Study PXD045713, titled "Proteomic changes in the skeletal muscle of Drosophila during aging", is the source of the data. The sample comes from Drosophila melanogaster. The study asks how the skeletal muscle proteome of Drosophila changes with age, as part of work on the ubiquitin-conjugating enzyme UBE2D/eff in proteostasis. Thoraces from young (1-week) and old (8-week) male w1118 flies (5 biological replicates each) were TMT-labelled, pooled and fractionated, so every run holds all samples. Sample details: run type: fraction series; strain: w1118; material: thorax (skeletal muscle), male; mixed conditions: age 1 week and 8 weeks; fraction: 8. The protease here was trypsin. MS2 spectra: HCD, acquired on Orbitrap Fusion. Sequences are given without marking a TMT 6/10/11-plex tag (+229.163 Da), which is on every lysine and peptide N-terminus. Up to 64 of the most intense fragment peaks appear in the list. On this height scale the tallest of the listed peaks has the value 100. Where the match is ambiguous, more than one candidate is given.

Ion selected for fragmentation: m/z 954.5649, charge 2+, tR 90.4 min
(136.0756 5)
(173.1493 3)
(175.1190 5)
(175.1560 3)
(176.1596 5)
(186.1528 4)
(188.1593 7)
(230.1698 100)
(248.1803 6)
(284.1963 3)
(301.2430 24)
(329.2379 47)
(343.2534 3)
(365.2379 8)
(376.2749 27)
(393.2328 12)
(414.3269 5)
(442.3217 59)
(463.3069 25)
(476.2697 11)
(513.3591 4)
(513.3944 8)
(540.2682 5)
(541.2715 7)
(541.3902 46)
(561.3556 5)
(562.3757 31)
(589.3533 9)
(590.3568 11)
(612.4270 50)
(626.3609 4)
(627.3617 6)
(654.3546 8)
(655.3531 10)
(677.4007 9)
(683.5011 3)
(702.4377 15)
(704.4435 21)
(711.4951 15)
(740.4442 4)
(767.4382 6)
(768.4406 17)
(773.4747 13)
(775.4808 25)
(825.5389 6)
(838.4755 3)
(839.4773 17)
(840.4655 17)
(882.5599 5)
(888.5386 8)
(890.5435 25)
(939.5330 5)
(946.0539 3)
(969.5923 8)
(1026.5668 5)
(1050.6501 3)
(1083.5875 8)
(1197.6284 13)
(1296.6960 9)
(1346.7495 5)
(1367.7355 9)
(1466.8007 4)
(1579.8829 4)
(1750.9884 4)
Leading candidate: VLVAVNGSVYDVSK
Assignment confidence: 99%
Modified residues: only the fixed ones
Formula: C81[13C]8H148N18[15N]2O25
Theoretical neutral mass: 1907.1134 Da
Precursor mass error: +1.0 ppm
Explained intensity: 66%
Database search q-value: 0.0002
Protein match: LD12946p (MSBP, Q9VXM4)
Taxon: Drosophila melanogaster
Labelled peaks: 230.1698 intact tag, 442.3217 b(2), 612.4270 b(4), 329.2379 b(1), 541.3902 b(3), 562.3757 y(3), 376.2749 y(1), 463.3069 y(2), 301.2430 a(1), 840.4655 y(5), 711.4951 b(5), 1197.6284 y(9), 677.4007 y(4), 1296.6960 y(10), 1367.7355 y(11), 513.3944 a(3), 1083.5875 y(8), 969.5923 b(8), 825.5389 b(6), 939.5330 y(6), 1346.7495 b(11), 414.3269 a(2), 1026.5668 y(7), 136.0756 Y immonium, 882.5599 b(7), 1466.8007 y(12), 1579.8829 y(13), 1050.6501 b(9)-H2O, 284.1963 int. LVA, 683.5011 a(5), 946.0539 precursor-NH3²⁺